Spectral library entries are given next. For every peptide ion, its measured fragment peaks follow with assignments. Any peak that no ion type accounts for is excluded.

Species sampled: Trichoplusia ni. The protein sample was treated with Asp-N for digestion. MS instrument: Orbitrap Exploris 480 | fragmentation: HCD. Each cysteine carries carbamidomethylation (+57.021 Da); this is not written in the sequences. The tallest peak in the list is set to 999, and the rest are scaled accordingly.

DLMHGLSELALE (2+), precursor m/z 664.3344
148.061 587 y1
157.134 181 int LA-CO
185.129 224 int LA
201.123 207 a2
261.145 614 y2
469.222 99 a4
497.219 116 b4
554.240 192 b5
667.323 259 b6
754.363 120 b7
865.388 242 b8-H2O
883.398 743 b8
968.489 138 a9
996.484 720 b9
1067.519 999 b10
Reliability: 0.99